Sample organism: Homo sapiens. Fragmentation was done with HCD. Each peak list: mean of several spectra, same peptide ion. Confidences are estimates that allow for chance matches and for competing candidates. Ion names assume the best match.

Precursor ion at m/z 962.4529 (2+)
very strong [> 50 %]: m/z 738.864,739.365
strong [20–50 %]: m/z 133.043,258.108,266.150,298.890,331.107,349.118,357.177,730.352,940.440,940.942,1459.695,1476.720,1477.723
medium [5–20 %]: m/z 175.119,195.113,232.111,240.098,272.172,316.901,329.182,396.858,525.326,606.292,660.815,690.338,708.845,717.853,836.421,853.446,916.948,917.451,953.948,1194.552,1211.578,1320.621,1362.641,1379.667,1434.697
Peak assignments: 133.043 immonium C(cam), 175.119 y1, 195.113 int(PP), 266.150 int(PPA), 272.172 y2, 331.107 b3-H2O, 349.118 b3, 525.326 y4, 606.292 y10(2+), 690.338 y12(2+), 730.352 y13-NH3(2+), 738.864 y13(2+), 739.365 y6-NH3, 836.421 y7-NH3, 853.446 y7, 953.948 parent-NH3(2+), 1194.552 y10-NH3, 1211.578 y10, 1362.641 y12-NH3, 1379.667 y12, 1459.695 y13-NH3, 1476.720 y13, 1477.723 y13 M+1
Proposed peptides: {"TSC(cam)VPPAPC(cam)TPC(cam)APRPR": "firm"}
Modified residues: carbamidomethylation on C3, carbamidomethylation on C9 and carbamidomethylation on C12; Elemental formula: C79H130N26O24S3; Protein match: Keratin, type I cuticular Ha1 (KRT31, Q15323); Protein positions: 391-407; Species: Homo sapiens; Order not shown by the fragments: T1-C3, P6-A7, P8-T10, P11-A13, P14-R15